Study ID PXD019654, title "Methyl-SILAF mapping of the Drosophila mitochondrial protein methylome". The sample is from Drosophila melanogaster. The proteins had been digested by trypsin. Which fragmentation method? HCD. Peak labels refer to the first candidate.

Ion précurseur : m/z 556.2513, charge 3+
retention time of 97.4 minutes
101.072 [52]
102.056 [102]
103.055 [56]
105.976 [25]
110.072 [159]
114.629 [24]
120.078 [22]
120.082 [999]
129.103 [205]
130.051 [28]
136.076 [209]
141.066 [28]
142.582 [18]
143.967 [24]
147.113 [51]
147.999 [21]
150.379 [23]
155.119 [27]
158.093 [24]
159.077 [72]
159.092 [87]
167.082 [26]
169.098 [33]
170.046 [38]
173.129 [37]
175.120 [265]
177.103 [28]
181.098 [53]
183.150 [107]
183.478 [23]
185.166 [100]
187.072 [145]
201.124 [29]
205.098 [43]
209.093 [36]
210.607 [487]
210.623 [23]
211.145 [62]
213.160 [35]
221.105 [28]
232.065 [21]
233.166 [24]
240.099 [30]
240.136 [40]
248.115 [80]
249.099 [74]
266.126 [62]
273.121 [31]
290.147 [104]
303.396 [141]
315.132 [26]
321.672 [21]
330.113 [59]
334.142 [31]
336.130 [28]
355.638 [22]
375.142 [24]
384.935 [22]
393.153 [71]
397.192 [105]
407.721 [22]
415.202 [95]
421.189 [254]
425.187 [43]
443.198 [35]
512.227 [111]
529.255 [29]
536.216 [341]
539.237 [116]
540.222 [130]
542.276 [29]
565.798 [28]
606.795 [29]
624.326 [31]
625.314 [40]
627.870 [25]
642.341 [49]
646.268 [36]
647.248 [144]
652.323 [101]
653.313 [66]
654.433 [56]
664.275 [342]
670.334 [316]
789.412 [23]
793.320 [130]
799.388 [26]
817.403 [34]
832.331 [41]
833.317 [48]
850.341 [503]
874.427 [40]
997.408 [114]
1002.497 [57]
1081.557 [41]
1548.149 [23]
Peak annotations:
y1 175.120
y2 290.147
y3 421.189
y4 536.216
y5 664.275
y6 793.320
y7 850.341
y8 997.408
b2 266.126
b6 670.334
b7 817.403
b8 874.427
y1-NH3 158.093
y2-NH3 273.121
y5-H2O 646.268
y5-NH3 647.248
y7-H2O 832.331
y7-NH3 833.317
b2-H2O 248.115
b2-NH3 249.099
b3-NH3 336.130
b4-NH3 393.153
b5-H2O 539.237
b5-NH3 540.222
b6-H2O 652.323
b6-NH3 653.313
b7-H2O 799.388
a1 101.072
a6 642.341
a7 789.412
internal-GE-CO 159.077
internal-GF-CO 177.103
internal-GE 187.072
internal-GF 205.098
internal-GEQ 315.132
internal-FGE 334.142
imm E 102.056
imm H 110.072
imm F 120.082
ID: QHSGFLFGEQDMDR, probability 0.99
Modified residues: none
Calculated mass: 1665.7206 Da
Cleavages seen: 9 of 13
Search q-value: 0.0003
Source protein: 2-oxoglutarate dehydrogenase, mitochondrial (Ogdh1, Q8IQQ0)
Location: 175-188